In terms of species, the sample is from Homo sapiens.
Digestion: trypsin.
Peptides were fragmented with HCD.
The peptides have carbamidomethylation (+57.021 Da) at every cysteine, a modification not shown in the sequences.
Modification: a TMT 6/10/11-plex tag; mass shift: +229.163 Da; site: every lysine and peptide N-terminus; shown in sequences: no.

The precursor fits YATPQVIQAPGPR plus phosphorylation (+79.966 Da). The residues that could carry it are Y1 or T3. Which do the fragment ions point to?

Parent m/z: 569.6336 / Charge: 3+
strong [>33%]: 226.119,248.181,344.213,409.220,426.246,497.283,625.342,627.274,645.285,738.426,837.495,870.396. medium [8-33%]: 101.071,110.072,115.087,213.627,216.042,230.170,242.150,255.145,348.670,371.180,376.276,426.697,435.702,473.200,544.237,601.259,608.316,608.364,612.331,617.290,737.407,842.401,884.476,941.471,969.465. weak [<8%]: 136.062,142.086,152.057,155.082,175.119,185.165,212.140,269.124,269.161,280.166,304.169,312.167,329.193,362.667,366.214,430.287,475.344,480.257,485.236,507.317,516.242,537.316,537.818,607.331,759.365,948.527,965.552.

The assignment to Y1 agrees with b1 at 473.200 and b2 at 544.237, while the assignment to T3 does not. The modification is on Y1: Y[+79.9663]ATPQVIQAPGPR.

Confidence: 99%
Peak identities: 175.119 is y1, 329.193 is y3, 426.246 is y4, 213.627 is y4^2+, 497.283 is y5, 625.342 is y6, 738.426 is y7, 837.495 is y8, 965.552 is y9, 473.200 is b1, 544.237 is b2, 645.285 is b3, 870.396 is b5, 969.465 is b6, 255.145 is y2-NH3, 312.167 is y3-NH3, 409.220 is y4-NH3, 480.257 is y5-NH3, 608.316 is y6-NH3, 948.527 is y9-NH3, 627.274 is b3-H2O, 516.242 is a2, 617.290 is a3, 842.401 is a5, 941.471 is a6, 155.082 is int. PG, 226.119 is int. PQ, 242.150 is int. IQ, 101.071 is immonium Q, 216.042 is immonium Y(ph), 230.170 is cleaved tag